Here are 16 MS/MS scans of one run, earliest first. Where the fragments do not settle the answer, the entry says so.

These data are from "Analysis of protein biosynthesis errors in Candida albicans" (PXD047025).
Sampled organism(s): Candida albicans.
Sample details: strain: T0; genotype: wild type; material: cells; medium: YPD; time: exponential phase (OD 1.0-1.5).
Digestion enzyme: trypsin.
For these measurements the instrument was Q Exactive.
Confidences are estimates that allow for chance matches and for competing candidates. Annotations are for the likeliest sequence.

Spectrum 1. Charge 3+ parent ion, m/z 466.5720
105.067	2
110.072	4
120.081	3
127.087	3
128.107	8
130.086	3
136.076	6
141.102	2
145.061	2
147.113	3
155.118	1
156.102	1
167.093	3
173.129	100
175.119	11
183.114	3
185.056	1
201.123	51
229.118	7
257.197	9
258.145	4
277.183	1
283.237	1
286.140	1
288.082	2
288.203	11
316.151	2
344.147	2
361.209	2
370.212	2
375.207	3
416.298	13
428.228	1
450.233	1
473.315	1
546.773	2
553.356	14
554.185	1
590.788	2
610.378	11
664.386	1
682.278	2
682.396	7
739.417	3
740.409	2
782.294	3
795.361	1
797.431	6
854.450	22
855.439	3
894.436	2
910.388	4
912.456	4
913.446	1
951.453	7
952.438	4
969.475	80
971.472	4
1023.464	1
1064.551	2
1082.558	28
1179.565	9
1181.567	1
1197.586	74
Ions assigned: 175.12 is y1 +R, 288.20 is y2 +L, 416.30 is y3 +K, 553.36 is y4 +H, 277.18 is y4 2+, 682.40 is y5 +E, 854.45 is y6 +D[Carbamidomethyl], 969.48 is y7 +D, 1082.56 is y8 +I, 1197.59 is y9 +D, 201.12 is b2 +SI, 316.15 is b3 +D, 664.39 is y5-H2O, 1064.55 is y8-H2O, 1179.57 is y9-H2O, 590.79 is y9-NH3 2+, 183.11 is b2-H2O, 173.13 is a2, 229.12 is internal ID, 288.08 is internal DD[Carbamidomethyl], 344.15 is internal DID, 554.19 is internal DD[Carbamidomethyl]EH, 110.07 is immonium H
Best hit: SIDIDD[Carbamidomethyl]EHKLR
Probability: 40%
Lower-ranked matches: SIDIDDE[Carbamidomethyl]HKLR - 20%; SIDID[Carbamidomethyl]DEHKLR - 10%; something else - 30%
Positional isomers that this scan does not fully resolve.

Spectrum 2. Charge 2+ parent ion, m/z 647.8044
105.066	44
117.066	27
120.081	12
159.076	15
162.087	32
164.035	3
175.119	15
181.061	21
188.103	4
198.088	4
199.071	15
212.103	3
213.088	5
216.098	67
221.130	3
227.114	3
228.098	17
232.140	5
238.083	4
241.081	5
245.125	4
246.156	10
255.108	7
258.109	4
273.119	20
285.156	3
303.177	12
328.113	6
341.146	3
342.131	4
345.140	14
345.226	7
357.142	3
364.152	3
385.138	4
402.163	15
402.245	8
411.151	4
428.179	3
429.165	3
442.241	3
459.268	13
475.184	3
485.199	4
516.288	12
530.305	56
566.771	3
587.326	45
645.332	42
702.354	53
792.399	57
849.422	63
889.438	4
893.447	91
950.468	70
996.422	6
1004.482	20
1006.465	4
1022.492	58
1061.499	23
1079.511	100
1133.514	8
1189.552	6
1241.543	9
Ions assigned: 175.12 is y1 +R, 246.16 is y2 +A, 345.23 is y3 +V, 459.27 is y4 +N, 530.31 is y5 +A, 702.35 is y6 +D[Carbamidomethyl], 849.42 is y7 +F, 950.47 is y8 +T, 1079.51 is y9 +E, 216.10 is b2 +SQ, 345.14 is b3 +E, 442.24 is y4-NH3, 1061.50 is y9-H2O, 1189.55 is y10-H2O, 198.09 is b2-H2O, 199.07 is b2-NH3, 328.11 is b3-NH3, 428.18 is b4-H2O, 429.17 is b4-NH3, 188.10 is a2, 258.11 is internal QE, 285.16 is internal ANV, 120.08 is immonium F
Best hit: SQETFD[Carbamidomethyl]ANVAR
Probability: 40%
Lower-ranked matches: SQE[Carbamidomethyl]TFDANVAR - 30%; something else - 30%
Positional isomers that this scan does not fully resolve.

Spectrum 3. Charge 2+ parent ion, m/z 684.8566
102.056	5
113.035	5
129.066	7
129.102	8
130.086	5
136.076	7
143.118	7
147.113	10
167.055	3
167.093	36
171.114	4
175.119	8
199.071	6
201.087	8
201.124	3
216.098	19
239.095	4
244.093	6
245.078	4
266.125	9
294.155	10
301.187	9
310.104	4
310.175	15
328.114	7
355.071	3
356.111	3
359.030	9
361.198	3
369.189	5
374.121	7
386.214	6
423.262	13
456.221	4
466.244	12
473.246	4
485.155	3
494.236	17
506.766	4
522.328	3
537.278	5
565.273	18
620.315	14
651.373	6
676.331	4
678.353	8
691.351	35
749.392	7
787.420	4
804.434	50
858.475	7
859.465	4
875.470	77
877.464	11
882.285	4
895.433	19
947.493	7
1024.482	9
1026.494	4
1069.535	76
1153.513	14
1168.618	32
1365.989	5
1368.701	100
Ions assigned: 175.12 is y1 +R, 386.21 is y3 +PN, 473.25 is y4 +S, 620.32 is y5 +F, 691.35 is y6 +A, 804.43 is y7 +L, 875.47 is y8 +A, 1168.62 is y10 +VH[Carbamidomethyl], 201.09 is b2 +AE, 494.24 is b4 +VH[Carbamidomethyl], 565.27 is b5 +A, 678.35 is b6 +L, 749.39 is b7 +A, 369.19 is y3-NH3, 456.22 is y4-NH3, 466.24 is a4, 537.28 is a5, 1368.70 is precursor, 266.13 is internal H[Carbamidomethyl]A, 294.16 is internal VH[Carbamidomethyl], 102.06 is immonium E
Best hit: AEVH[Carbamidomethyl]ALAFSPNR
Probability: 75%
Lower-ranked matches: something else - 25%

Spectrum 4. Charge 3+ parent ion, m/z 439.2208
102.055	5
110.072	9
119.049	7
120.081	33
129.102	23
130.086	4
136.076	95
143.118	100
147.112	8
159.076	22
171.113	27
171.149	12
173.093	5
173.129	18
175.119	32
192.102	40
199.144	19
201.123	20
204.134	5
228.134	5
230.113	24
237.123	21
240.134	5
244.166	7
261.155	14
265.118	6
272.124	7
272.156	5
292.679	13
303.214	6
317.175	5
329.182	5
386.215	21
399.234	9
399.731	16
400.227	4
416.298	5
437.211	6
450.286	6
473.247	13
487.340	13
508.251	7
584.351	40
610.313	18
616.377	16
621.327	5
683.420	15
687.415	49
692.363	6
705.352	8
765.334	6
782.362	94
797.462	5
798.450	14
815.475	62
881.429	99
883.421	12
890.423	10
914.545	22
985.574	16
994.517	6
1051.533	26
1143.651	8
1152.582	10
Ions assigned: 175.12 is y1 +R, 303.21 is y2 +K, 450.29 is y3 +F, 610.31 is y4 +C[Carbamidomethyl], 782.36 is y5 +D[Carbamidomethyl], 881.43 is y6 +V, 994.52 is y7 +I, 1051.53 is y8 +G, 1152.58 is y9 +T, 265.12 is b2 +YT, 765.33 is y5-NH3, 237.12 is a2, 120.08 is immonium F, 136.08 is immonium Y
Best hit: YTGIVD[Carbamidomethyl]C[Carbamidomethyl]FKR
Probability: 90%
Lower-ranked matches: none found

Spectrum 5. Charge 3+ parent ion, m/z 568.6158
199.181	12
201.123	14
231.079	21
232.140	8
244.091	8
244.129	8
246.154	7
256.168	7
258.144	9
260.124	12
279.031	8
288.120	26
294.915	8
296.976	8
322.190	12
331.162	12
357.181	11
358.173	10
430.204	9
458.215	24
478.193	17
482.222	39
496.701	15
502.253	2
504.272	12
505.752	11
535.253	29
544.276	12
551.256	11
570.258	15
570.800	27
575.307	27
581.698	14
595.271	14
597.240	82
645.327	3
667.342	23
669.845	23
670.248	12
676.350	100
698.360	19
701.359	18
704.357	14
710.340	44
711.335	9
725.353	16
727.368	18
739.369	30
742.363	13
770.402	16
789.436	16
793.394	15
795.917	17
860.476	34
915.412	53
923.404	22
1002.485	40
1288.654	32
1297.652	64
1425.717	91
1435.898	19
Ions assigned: 504.27 is y4, 575.31 is y5 +A, 676.35 is y6 +T, 789.44 is y7 +I, 860.48 is y8 +A, 288.12 is b2 +TE[Carbamidomethyl], 358.17 is b6 2+, 915.41 is b8 +EA, 458.22 is b8 2+, 258.14 is y2-H2O, 244.13 is y4-NH3 2+, 793.39 is y14-NH3 2+, 505.75 is b9-H2O 2+, 260.12 is a2, 331.16 is internal DKS
Best hit: TE[Carbamidomethyl]DKSPEAITADLEK
Probability: 45%
Lower-ranked matches: [Carbamidomethyl]-TEDKSPEAITADLEK - 20%; something else - 35%
Positional isomers that this scan does not fully resolve.

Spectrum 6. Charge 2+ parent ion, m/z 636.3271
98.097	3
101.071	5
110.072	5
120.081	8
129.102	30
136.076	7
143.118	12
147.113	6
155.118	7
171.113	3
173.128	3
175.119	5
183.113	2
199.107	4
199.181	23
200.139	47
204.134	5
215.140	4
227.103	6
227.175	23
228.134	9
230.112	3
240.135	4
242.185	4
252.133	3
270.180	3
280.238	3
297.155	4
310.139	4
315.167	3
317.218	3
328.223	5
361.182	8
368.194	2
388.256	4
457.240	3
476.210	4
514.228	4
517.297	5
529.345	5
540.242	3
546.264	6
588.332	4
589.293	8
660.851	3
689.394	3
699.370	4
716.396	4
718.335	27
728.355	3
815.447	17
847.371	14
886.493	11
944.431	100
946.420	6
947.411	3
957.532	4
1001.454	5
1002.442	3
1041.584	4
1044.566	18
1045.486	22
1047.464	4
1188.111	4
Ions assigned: 175.12 is y1 +R, 361.18 is y2 +E[Carbamidomethyl], 476.21 is y3 +D, 589.29 is y4 +I, 718.34 is y5 +E, 847.37 is y6 +E, 944.43 is y7 +P, 1045.49 is y8 +T, 227.18 is b2 +IL, 328.22 is b3 +T, 199.18 is a2, 171.11 is internal TP-CO, 199.11 is internal TP, 215.14 is internal LT, 227.10 is internal PE
Best hit: ILTPEEIDE[Carbamidomethyl]R
Probability: 75%
Lower-ranked matches: something else - 25%

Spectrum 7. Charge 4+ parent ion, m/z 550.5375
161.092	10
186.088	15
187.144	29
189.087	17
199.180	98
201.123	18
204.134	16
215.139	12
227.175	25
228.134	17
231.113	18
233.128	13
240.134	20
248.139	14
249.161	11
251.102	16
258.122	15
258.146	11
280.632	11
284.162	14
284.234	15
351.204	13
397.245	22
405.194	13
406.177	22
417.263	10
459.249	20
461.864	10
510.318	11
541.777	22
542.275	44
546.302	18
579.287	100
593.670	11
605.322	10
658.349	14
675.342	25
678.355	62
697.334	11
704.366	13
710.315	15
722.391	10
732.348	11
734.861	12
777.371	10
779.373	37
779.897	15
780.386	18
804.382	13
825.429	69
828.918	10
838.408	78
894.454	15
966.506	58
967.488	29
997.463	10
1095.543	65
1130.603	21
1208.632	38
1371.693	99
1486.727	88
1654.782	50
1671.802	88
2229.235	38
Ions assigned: 417.26 is y3 +NRK, 546.30 is y4 +E, 675.34 is y5 +E, 838.41 is y6 +Y, 966.51 is y7 +K, 1095.54 is y8 +E, 1208.63 is y9 +I, 1371.69 is y10 +Y, 1486.73 is y11 +N[Deamidated], 779.37 is y12 2+ +A, 1671.80 is y13 +N, 227.18 is b2 +LI, 734.86 is y11-H2O 2+, 1654.78 is y13-NH3, 397.25 is b4-H2O, 199.18 is a2, 161.09 is internal ST-CO, 186.09 is internal NA, 187.14 is internal TI-CO, 189.09 is internal ST, 201.12 is internal IS, 215.14 is internal TI, 228.13 is internal IN, 240.13 is internal EK-H2O, 258.15 is internal EK
Best hit: LISTINAN[Deamidated]YIEKYEENRK
Probability: 95%
Lower-ranked matches: none found

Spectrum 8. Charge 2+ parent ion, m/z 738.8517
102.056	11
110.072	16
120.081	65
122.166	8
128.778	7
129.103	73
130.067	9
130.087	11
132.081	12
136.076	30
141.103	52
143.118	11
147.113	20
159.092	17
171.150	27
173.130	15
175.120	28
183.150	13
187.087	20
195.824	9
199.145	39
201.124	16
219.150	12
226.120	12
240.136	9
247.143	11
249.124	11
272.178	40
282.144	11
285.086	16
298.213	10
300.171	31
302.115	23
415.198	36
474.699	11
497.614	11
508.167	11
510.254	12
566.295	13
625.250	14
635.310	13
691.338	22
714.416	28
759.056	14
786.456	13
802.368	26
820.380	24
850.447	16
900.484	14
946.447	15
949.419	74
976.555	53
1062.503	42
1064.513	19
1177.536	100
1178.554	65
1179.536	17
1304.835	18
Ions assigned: 175.12 is y1 +R, 691.34 is y6, 820.38 is y7 +T[Formyl], 949.42 is y8 +E, 1062.50 is y9 +L, 1177.54 is y10 +D, 300.17 is b2 +LW, 415.20 is b3 +D, 802.37 is y7-H2O, 272.18 is a2, 102.06 is immonium E, 159.09 is immonium W
Best hit: LWDLET[Formyl]GETTQR
Probability: 85%
Lower-ranked matches: something else - 15%

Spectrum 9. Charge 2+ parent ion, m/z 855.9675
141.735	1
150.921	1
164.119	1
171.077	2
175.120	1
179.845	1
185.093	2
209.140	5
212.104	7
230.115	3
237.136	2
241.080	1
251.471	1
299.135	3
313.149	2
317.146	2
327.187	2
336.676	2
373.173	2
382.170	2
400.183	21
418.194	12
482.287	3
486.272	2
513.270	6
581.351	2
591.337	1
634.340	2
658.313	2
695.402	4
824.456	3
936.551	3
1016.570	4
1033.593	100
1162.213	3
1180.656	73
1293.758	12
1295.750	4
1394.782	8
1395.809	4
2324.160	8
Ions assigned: 175.12 is y1 +R, 482.29 is y3 +H[Carbamidomethyl]I, 581.35 is y4 +V, 695.40 is y5 +N, 936.55 is y7 +LQ, 1033.59 is y8 +P, 1180.66 is y9 +F, 1293.76 is y10 +I, 1394.78 is y11 +T, 317.15 is b3 +STQ, 418.19 is b4 +T, 1016.57 is y8-NH3, 171.08 is b2-H2O, 299.14 is b3-H2O, 400.18 is b4-H2O, 513.27 is b5-H2O, 212.10 is internal TQ-H2O, 230.12 is internal TQ, 486.27 is internal FPLQ
Best hit: STQTIFPLQNVH[Carbamidomethyl]IR
Probability: 75%
Lower-ranked matches: something else - 25%

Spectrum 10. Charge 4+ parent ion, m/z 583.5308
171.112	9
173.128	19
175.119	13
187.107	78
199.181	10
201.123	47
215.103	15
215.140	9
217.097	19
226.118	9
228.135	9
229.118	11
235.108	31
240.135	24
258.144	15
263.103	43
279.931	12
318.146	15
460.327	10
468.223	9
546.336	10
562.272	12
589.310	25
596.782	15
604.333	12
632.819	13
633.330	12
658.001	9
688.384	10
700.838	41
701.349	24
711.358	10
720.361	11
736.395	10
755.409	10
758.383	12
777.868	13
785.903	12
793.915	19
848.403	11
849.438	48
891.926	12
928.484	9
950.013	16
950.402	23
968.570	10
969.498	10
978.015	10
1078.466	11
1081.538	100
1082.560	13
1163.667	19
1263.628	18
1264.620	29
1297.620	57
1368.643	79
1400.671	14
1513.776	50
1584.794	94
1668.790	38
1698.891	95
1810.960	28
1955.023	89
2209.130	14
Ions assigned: 546.34 is y4, 1081.54 is y8, 1297.62 is y10 +SE, 1368.64 is y11 +A, 777.87 is y12 2+ +W, 215.10 is b2 +DV, 187.11 is a2
Best hit: DVSTFLNWASEPEH[Carbamidomethyl]DDRKK
Probability: 15%
Lower-ranked matches: DVSTFLNWASEPEHD[Carbamidomethyl]DRKK - 15%; DVSTFLNWASEPE[Carbamidomethyl]HDDRKK - 10%; something else - 60%
Positional isomers that this scan does not fully resolve.

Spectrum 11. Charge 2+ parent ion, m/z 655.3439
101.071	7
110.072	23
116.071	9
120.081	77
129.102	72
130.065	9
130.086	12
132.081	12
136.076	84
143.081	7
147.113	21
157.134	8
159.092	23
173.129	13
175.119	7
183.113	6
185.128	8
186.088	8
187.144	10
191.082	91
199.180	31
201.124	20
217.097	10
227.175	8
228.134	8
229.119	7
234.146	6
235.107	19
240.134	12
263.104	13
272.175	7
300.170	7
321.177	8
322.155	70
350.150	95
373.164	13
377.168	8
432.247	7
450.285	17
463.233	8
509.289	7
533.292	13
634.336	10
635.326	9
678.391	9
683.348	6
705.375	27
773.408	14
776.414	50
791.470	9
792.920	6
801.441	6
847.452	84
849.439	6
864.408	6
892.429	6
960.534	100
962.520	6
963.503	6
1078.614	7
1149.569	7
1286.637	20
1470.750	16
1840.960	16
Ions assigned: 147.11 is y1 +K, 432.25 is y4 +S[Formyl]GI, 533.29 is y5 +T, 634.34 is y6 +T, 705.38 is y7 +A, 776.41 is y8 +A, 847.45 is y9 +A, 960.53 is y10 +L, 350.15 is b2 +YW, 463.23 is b3 +L, 129.10 is y1-H2O, 130.09 is y1-NH3, 322.16 is a2, 143.08 is internal AA, 157.13 is internal LA-CO, 185.13 is internal LA, 272.18 is internal WL-CO, 300.17 is internal WL, 136.08 is immonium Y, 159.09 is immonium W
Best hit: YWLAAATTS[Formyl]GIK
Probability: 85%
Lower-ranked matches: something else - 15%

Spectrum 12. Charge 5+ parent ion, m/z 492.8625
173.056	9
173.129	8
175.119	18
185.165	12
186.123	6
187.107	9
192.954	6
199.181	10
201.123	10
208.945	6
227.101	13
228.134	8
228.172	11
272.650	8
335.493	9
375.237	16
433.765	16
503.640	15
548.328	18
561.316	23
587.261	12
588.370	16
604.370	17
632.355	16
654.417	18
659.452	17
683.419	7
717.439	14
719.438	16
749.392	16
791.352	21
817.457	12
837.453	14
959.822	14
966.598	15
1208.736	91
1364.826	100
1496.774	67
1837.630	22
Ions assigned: 659.45 is y6, 966.60 is y8 +H[Carbamidomethyl]L, 548.33 is y9 2+ +E, 1208.74 is y10 +I, 654.42 is y11 2+ +V, 1364.83 is y12 +G, 228.13 is internal AGV
Best hit: GATHNLGDGSDAGVIEH[Carbamidomethyl]LVSVVKK
Probability: 35%
Lower-ranked matches: something else - 65%

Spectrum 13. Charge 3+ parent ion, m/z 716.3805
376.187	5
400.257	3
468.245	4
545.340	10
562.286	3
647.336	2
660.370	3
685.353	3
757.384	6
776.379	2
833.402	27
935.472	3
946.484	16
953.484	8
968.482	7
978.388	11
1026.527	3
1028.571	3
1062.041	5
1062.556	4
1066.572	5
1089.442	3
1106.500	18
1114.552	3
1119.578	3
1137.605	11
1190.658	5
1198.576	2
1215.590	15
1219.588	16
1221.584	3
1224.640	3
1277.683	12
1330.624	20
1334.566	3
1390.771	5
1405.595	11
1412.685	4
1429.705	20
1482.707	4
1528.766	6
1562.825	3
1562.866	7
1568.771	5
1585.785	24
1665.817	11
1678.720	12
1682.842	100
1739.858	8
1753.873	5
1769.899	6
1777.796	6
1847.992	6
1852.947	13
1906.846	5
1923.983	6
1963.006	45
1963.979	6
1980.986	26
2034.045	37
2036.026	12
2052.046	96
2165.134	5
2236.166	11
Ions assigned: 400.26 is y4, 1190.66 is y10, 1277.68 is y11 +S, 1390.77 is y12 +L, 1562.87 is y14 +TA, 1847.99 is y17 +S[Formyl]GL, 1963.01 is y18 +D, 2034.05 is y19 +A, 757.38 is b8, 1221.58 is b12
Best hit: IADS[Formyl]GLTALSYTQELRPGVK
Probability: 20%
Lower-ranked matches: [Formyl]-IADSGLTALSYTQELRPGVK - 20%; something else - 60%
Positional isomers that this scan does not fully resolve.

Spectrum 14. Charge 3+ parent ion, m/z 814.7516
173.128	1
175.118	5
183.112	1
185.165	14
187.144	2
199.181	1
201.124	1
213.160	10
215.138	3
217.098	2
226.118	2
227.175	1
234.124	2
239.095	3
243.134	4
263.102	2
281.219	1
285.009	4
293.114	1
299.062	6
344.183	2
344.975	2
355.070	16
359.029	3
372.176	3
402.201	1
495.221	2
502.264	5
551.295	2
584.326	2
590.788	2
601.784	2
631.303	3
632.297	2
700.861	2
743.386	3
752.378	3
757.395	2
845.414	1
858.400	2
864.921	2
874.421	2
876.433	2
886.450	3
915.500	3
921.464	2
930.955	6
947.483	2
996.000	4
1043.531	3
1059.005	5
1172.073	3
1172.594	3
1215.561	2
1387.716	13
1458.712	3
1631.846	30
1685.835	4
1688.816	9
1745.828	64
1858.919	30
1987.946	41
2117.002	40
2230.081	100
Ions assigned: 175.12 is y1 +R, 502.26 is y4 +TPE, 631.30 is y5 +E, 1043.53 is y9, 1387.72 is y12 +TSR, 1688.82 is y14 +ED[Carbamidomethyl], 1745.83 is y15 +G, 1858.92 is y16 +L, 1987.95 is y17 +E, 2117.00 is y18 +E, 1059.01 is y18 2+, 2230.08 is y19 +L, 1172.07 is y20 2+ +I, 213.16 is b2 +VI, 584.33 is b5 +LEE, 185.17 is a2, 199.18 is internal IL-CO, 215.14 is internal LE-CO, 227.18 is internal IL, 243.13 is internal LE, 344.18 is internal LET, 372.18 is internal LEE
Best hit: VILEELGED[Carbamidomethyl]TSREGLLETPER
Probability: 40%
Lower-ranked matches: VILEELGE[Carbamidomethyl]DTSREGLLETPER - 35%; something else - 25%
Positional isomers that this scan does not fully resolve.

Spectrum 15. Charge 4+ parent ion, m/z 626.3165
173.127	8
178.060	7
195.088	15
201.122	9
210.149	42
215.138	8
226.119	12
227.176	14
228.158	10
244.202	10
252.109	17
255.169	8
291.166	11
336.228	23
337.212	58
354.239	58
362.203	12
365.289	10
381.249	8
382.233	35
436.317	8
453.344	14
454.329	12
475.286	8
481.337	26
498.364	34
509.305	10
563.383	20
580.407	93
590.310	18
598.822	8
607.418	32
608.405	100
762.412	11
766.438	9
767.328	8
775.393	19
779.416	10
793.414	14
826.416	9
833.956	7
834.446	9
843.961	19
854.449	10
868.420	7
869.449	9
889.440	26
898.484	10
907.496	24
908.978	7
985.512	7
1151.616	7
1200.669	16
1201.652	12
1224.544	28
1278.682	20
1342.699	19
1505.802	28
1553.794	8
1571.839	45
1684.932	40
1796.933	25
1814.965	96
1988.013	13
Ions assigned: -
Best hit: none found

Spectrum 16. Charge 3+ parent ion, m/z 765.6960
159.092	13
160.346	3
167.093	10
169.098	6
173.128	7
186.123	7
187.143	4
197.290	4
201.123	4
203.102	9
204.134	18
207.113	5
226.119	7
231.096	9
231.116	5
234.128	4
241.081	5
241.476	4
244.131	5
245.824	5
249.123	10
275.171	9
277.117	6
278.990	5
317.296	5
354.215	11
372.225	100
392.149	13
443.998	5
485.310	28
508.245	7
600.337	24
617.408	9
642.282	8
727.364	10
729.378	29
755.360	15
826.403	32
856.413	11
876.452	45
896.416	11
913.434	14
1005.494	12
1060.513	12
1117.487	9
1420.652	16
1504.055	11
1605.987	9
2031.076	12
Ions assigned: 204.13 is y2 +GK, 275.17 is y3 +A, 372.23 is y4 +P, 485.31 is y5 +L, 600.34 is y6 +D, 729.38 is y7 +E, 876.45 is y8 +F, 1005.49 is y9 +E, 642.28 is b4, 755.36 is b5 +I, 826.40 is b6 +A, 913.43 is b7 +S, 1060.51 is b8 +F, 186.12 is y2-H2O, 354.22 is y4-H2O, 896.42 is b7-NH3, 169.10 is internal PA, 203.10 is internal TE-CO, 226.12 is internal PAG, 231.10 is internal TE, 249.12 is internal FT, 277.12 is internal EF, 392.15 is internal FED, 159.09 is immonium W
Best hit: [Carbamidomethyl]-WFNHIASFTEEFEDLPAGK
Probability: 65%
Lower-ranked matches: WFNH[Carbamidomethyl]IASFTEEFEDLPAGK - 10%; something else - 25%
Positional isomers that this scan does not fully resolve.